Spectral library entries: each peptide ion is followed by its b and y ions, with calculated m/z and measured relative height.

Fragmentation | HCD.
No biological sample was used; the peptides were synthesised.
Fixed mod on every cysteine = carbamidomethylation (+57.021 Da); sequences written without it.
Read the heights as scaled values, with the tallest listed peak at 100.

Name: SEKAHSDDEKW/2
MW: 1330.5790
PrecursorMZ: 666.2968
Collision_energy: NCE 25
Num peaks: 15
205.097 9 y1
333.192 8 y2
416.214 9 b4
462.235 12 y3
553.273 12 b5
558.259 21 y9++
564.252 100 b10++
577.262 9 y4
755.332 9 b7
779.321 12 y6
870.359 31 b8
916.380 15 y7
987.417 20 y8
999.401 31 b9
1127.496 7 b10

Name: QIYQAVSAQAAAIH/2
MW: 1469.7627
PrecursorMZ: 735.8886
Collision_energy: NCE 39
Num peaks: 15
156.077 100 y1
242.150 26 b2
269.161 24 y2
340.198 15 y3
405.213 17 b3
411.235 9 y4
434.238 2 y9++
482.272 6 y5
533.272 2 b4
604.309 2 b5
610.331 3 y6
681.368 4 y7
768.400 7 y8
867.468 3 y9
938.505 5 y10

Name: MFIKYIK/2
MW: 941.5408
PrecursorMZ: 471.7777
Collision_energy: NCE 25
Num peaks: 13
147.113 21 y1
260.197 4 y2
279.116 46 b2
332.723 4 y5++
392.200 5 b3
406.257 36 y6++
423.260 17 y3
520.295 4 b4
551.355 30 y4
664.439 100 y5
683.359 13 b5
796.443 17 b6
811.508 71 y6

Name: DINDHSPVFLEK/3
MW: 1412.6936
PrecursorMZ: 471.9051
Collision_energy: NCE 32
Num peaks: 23
147.113 43 y1
229.118 27 b2
268.658 6 y4++
276.155 40 y2
341.643 1 b6++
343.161 1 b3
366.718 11 y6++
389.239 33 y3
410.234 1 y7++
458.188 1 b4
478.764 45 y8++
536.308 66 y4
593.299 100 y10++
595.247 4 b5
635.376 11 y5
649.841 4 y11++
682.279 10 b6
732.429 58 y6
779.332 8 b7
819.461 43 y7
878.400 5 b8
956.520 8 y8
1025.469 2 b9

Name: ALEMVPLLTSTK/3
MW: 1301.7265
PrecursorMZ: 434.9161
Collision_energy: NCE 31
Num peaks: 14
147.113 41 y1
185.128 100 b2
248.160 16 y2
314.171 93 b3
335.193 21 y3
380.234 34 y7++
436.240 33 y4
445.212 51 b4
495.289 8 y9++
544.280 29 b5
549.324 21 y5
641.333 7 b6
662.408 16 y6
759.461 37 y7

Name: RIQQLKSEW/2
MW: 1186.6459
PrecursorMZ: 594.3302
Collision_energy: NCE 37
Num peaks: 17
205.097 54 y1
263.658 5 b4++
270.192 9 b2
320.200 1 b5++
334.140 3 y2
384.248 1 b6++
398.251 34 b3
421.172 2 y3
427.764 46 b7++
492.285 23 b8++
526.310 77 b4
549.267 11 y4
639.394 100 b5
662.351 2 y5
767.489 80 b6
854.521 11 b7
983.563 11 b8

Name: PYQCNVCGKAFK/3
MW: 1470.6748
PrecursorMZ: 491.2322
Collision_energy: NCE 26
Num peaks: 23
147.113 22 y1
261.123 22 b2
275.671 3 y5++
294.181 10 y2
355.686 16 y6++
365.218 19 y3
389.182 24 b3
405.221 9 y7++
462.242 6 y8++
493.313 4 y4
542.257 24 y9++
549.213 14 b4
550.335 48 y5
589.758 13 b10++
606.287 50 y10++
663.255 48 b5
687.818 79 y11++
710.365 100 y6
762.324 18 b6
809.434 11 y7
922.355 2 b7
923.477 6 y8
1083.507 10 y9

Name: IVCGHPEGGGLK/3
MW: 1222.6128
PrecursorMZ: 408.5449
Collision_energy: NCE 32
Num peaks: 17
147.113 24 y1
213.160 7 b2
260.197 3 y2
317.218 4 y3
329.182 6 y7++
373.190 1 b3
374.240 3 y4
397.711 16 y8++
431.261 19 y5
506.237 39 y10++
555.772 12 y11++
560.304 9 y6
567.271 1 b5
657.357 100 y7
794.416 3 y8
964.431 3 b10
1011.468 2 y10

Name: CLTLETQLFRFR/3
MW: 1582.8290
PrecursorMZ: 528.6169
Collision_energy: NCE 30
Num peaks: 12
175.119 2 y1
274.122 7 b2
322.187 1 y2
369.724 1 y5++
375.170 4 b3
433.753 1 y6++
484.277 9 y7++
548.799 17 y8++
605.341 22 y9++
625.357 1 y4
655.864 100 y10++
712.406 10 y11++

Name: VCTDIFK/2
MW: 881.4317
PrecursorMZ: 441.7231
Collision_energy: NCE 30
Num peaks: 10
147.113 22 y1
260.106 20 b2
294.181 31 y2
361.154 2 b3
392.189 11 y6++
407.265 17 y3
476.181 4 b4
522.292 11 y4
623.340 72 y5
783.371 100 y6

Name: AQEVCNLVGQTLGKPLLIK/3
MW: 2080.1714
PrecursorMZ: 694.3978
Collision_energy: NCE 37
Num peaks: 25
147.113 22 y1
187.144 2 y3++
200.103 100 b2
260.197 18 y2
329.146 45 b3
373.281 10 y3
428.214 5 b4
486.365 2 y4
491.837 3 y9++
583.418 67 y5
633.911 9 y12++
690.453 4 y13++
702.288 3 b6
711.513 7 y6
747.474 2 y14++
768.534 36 y7
815.372 4 b7
827.490 4 y15++
877.024 2 y16++
881.618 18 y8
982.666 22 y9
1110.724 4 y10
1167.746 63 y11
1266.814 22 y12
1379.898 3 y13

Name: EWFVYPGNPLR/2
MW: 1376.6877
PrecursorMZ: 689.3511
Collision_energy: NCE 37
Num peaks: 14
175.119 13 y1
288.203 1 y2
316.129 37 b2
327.190 6 y6++
385.256 11 y3
408.722 1 y7++
463.198 12 b3
499.299 2 y4
556.320 9 y5
562.266 1 b4
653.373 100 y6
816.436 59 y7
915.505 30 y8
1062.573 30 y9

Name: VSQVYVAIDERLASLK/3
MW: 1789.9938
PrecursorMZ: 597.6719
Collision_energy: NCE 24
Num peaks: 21
147.113 3 y1
187.108 14 b2
315.166 14 b3
347.229 2 y3
408.751 7 y7++
414.235 10 b4
466.264 3 y8++
522.806 4 y9++
558.325 20 y10++
577.298 3 b5
607.859 26 y11++
676.366 1 b6
689.390 100 y12++
738.925 81 y13++
747.404 3 b7
766.409 1 b14++
802.954 76 y14++
816.494 2 y7
846.470 72 y15++
931.521 1 y8
1115.642 1 y10

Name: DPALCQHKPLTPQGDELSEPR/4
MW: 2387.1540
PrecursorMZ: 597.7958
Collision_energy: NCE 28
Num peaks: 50
136.589 1 y2++
175.119 3 y1
213.087 8 b2
244.627 4 y4++
272.172 40 y2
284.124 13 b3
301.169 7 y5++
365.690 1 y6++
397.208 5 b4
401.214 12 y3
411.682 1 b7++
421.217 1 b11+++
451.714 1 y8++
453.568 5 b12+++
475.729 2 b8++
488.246 100 y4
496.254 6 b13+++
515.261 6 b14+++
524.256 1 b9++
553.603 12 b15+++
557.239 2 b5
564.270 6 y10++
580.798 2 b10++
596.618 6 b16+++
601.330 34 y5
611.315 1 y16+++
614.794 1 y11++
631.322 13 b11++
634.312 1 b17+++
663.323 1 b18+++
664.658 1 y17+++
671.336 1 y12++
679.848 2 b12++
685.297 1 b6
702.353 1 y18+++
726.032 2 y19+++
730.373 12 y6
743.877 8 b13++
758.383 1 y20+++
772.388 6 b14++
829.901 15 b15++
845.400 4 y7
894.423 26 b16++
902.421 12 y8
950.451 1 b8
950.965 2 b17++
994.481 1 b18++
1030.480 1 y9
1160.588 1 b10
1261.636 1 b11